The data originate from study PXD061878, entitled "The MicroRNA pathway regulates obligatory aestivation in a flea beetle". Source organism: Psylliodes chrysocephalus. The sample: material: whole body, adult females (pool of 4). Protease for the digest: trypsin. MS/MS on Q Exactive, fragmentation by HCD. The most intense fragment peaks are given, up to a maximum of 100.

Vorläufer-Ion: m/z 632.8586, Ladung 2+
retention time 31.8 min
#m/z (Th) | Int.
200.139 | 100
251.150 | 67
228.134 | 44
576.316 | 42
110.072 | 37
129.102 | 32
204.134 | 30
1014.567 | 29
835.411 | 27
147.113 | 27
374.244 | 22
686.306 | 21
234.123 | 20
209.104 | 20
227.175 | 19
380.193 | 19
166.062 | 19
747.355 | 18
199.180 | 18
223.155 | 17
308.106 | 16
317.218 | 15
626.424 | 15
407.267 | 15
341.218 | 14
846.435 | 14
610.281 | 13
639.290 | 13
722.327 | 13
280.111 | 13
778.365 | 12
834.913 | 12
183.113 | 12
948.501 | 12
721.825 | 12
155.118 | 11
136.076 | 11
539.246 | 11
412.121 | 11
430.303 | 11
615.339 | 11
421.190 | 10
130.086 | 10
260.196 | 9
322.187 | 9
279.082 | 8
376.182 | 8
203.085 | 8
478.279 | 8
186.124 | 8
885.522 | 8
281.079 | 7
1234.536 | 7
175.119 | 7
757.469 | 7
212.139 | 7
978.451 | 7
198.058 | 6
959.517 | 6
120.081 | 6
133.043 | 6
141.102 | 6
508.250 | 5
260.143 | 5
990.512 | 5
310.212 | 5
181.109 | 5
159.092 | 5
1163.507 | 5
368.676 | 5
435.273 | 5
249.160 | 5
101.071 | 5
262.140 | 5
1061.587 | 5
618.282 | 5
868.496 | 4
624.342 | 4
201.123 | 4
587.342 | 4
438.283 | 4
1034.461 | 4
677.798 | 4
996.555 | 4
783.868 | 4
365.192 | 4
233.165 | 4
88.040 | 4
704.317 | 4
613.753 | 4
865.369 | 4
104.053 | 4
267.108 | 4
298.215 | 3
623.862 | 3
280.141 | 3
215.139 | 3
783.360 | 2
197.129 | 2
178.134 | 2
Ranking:
1. LHEQMPVLLGK, high
Modified residues: none; Monoisotopic mass: 1263.7009 Da; Mass error: +1.4 ppm; Bond coverage: 10 of 10; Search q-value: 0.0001; From protein: glutathione transferase (PSYICH_LOCUS2702, A0A9P0CK29); Protein positions: 123-133; Neutral mass: 1263.703 Da
Explained peaks: [(251.150, "b2"), (576.316, "y10++"), (110.072, "H immonium"), (129.102, "y1-H2O"), (204.134, "y2"), (1014.567, "y9"), (835.411, "b7"), (147.113, "y1"), (380.193, "b3"), (223.155, "a2"), (317.218, "y3"), (626.424, "y6"), (639.290, "b5"), (948.501, "b8"), (430.303, "y4"), (130.086, "y1-NH3"), (186.124, "y2-H2O"), (885.522, "y8"), (757.469, "y7"), (508.250, "b4"), (310.212, "int(PVL)"), (368.676, "b6++"), (101.071, "Q immonium"), (1061.587, "b9"), (868.496, "y8-NH3"), (624.342, "precursor-NH3++"), (996.555, "y9-H2O"), (104.053, "M immonium")]